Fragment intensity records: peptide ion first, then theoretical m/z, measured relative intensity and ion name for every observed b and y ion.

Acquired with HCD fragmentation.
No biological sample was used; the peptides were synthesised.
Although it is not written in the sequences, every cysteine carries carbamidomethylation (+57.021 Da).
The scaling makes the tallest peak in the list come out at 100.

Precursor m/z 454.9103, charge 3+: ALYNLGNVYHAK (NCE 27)
147.1128,10 <y1+>
185.1284,66 <b2+>
218.1499,22 <y2+>
259.6397,2 <y4++>
309.1739,2 <y5++>
348.1918,5 <b3+>
355.2088,34 <y3+>
366.1954,5 <y6++>
394.7061,16 <y7++>
451.2481,32 <y8++>
462.2347,9 <b4+>
508.2696,38 <y9++>
518.2722,58 <y4+>
575.3188,3 <b5+>
589.8013,77 <y10++>
617.3406,23 <y5+>
632.3402,1 <b6+>
646.3433,6 <y11++>
731.3835,24 <y6+>
746.3832,1 <b7+>
788.4050,100 <y7+>
901.4890,54 <y8+>
1015.5320,13 <y9+>

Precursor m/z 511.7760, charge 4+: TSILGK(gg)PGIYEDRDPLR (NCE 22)
175.1190,1 <y1+>
189.0870,14 <b2+>
302.1711,9 <b3+>
357.7109,6 <b6++>
385.2558,6 <y3+>
386.2090,3 <y6++>
406.2372,1 <b7++>
415.2551,7 <b4+>
444.2299,34 <y11+++>
450.7303,3 <y7++>
491.2900,1 <b9++>
524.9425,4 <y12+++>
532.2620,11 <y8++>
543.9496,23 <y13+++>
572.8217,1 <b10++>
581.6443,48 <y14+++>
588.8040,4 <y9++>
617.3148,12 <y10++>
619.3390,38 <y15+++>
648.3497,8 <y16+++>
665.8411,100 <y11++>
714.4145,8 <b6+>
786.9101,1 <y12++>
815.4208,10 <y13++>
871.9628,1 <y14++>

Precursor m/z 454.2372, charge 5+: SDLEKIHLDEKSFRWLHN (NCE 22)
133.0608,9 <y1+>
203.0663,23 <b2+>
316.1503,2 <b3+>
320.4997,2 <y7+++>
363.1957,2 <y5++>
406.2122,79 <y9+++>
412.2191,5 <b7++>
436.7299,2 <y6++>
436.8980,1 <b11+++>
480.2459,12 <y7++>
482.2492,7 <y11+++>
526.2745,100 <b9++>
527.9355,6 <y12+++>
544.2934,2 <y8++>
565.6302,2 <y13+++>
608.3286,8 <y14+++>
608.8147,2 <y9++>
651.3428,12 <y15+++>
666.3282,3 <y10++>
722.8702,2 <y11++>
791.3997,2 <y12++>

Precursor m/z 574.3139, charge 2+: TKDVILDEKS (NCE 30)
106.0499,9 <y1+>
230.1499,62 <b2+>
234.1448,28 <y2+>
345.1768,50 <b3+>
363.1874,37 <y3+>
444.2453,28 <b4+>
478.2144,26 <y4+>
521.7926,8 <b9++>
523.7900,26 <y9++>
557.3293,28 <b5+>
591.2985,40 <y5+>
670.4134,17 <b6+>
704.3825,37 <y6+>
785.4404,27 <b7+>
803.4509,26 <y7+>
914.4829,16 <b8+>
918.4778,100 <y8+>
1046.5729,2 <y9+>

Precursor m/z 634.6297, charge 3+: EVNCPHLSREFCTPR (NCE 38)
175.1190,18 <y1+>
229.1183,11 <b2+>
272.1717,13 <y2+>
343.1612,5 <b3+>
373.2194,5 <y3+>
483.2347,3 <y7++>
526.7507,21 <y8++>
533.2501,5 <y4+>
583.2928,32 <y9++>
651.8222,30 <y10++>
680.3185,11 <y5+>
700.3486,100 <y11++>
737.3035,2 <b6+>
765.3348,1 <b12++>
780.3640,23 <y12++>
809.3610,8 <y6+>
815.8587,5 <b13++>
837.3854,51 <y13++>
886.9196,3 <y14++>

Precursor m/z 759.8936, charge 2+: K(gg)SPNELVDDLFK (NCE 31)
147.1128,7 <y1+>
294.1812,7 <y2+>
330.1772,31 <b2+>
407.2653,4 <y3+>
522.2922,9 <y4+>
595.3086,21 <y10++>
637.3192,9 <y5+>
638.8246,7 <y11++>
670.3155,3 <b5+>
736.3876,12 <y6+>
849.4716,11 <y7+>
882.4680,3 <b7+>
978.5142,9 <y8+>
1092.5571,6 <y9+>
1112.5219,4 <b9+>
1189.6100,100 <y10+>
1225.6060,4 <b10+>
1276.6420,18 <y11+>
1372.6743,3 <b11+>